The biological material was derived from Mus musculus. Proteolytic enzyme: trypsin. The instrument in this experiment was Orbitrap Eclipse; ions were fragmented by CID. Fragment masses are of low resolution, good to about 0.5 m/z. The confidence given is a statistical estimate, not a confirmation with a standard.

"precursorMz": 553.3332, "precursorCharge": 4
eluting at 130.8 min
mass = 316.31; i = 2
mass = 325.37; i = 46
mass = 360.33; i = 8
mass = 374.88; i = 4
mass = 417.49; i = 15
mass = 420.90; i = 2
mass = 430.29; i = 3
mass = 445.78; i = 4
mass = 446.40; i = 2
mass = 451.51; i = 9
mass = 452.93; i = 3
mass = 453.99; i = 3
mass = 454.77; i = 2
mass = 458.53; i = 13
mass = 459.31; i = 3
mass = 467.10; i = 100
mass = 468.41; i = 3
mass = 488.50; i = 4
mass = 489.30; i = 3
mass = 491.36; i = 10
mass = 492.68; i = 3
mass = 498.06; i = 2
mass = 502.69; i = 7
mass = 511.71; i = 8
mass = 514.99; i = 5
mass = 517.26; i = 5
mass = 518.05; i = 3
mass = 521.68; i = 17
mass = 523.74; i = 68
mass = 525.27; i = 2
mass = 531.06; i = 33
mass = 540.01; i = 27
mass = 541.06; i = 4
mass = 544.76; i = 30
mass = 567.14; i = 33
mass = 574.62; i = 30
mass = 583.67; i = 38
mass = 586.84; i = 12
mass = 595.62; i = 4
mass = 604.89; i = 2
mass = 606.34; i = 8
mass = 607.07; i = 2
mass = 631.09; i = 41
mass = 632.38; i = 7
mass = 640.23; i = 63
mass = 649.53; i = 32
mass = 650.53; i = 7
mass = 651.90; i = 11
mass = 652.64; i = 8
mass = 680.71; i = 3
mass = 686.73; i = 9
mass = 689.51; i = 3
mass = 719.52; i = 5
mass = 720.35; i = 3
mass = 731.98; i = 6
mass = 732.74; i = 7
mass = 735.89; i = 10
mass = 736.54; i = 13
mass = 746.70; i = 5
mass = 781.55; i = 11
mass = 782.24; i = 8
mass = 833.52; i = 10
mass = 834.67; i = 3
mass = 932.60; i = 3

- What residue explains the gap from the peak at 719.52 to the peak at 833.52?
  The residue mass of asparagine (N) is 114.04, which matches the gap of 114.00.

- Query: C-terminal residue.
  The residue is lysine (K).

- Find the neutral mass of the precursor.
  2209.304 Da [(m/z − 1.00728) × 4].

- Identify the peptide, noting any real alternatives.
  1. (+304.21)-STLLNVLSGLC(+57.02)VPTK(+304.21) [99%]

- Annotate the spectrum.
  - y1, 451.51
- y3, 649.53
- y3^2, 325.37
- y7^2, 540.01
- y8^2, 583.67
- y9^2, 640.23
- y10^2, 689.51
- y11^2, 746.70
- b3, 606.34
- b4, 719.52
- b5, 833.52
- b5^2, 417.49
- b6, 932.60
- b7^2, 523.74
- b8^2, 567.14
- b10^2, 651.90
- b12^2, 781.55
- y3 iso1, 650.53
- b4 iso1, 720.35
- b5 iso1, 834.67

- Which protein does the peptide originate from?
  ABC-type organic anion transporter ABCA8A (Abca8a, Q8K442), residues 521 to 535.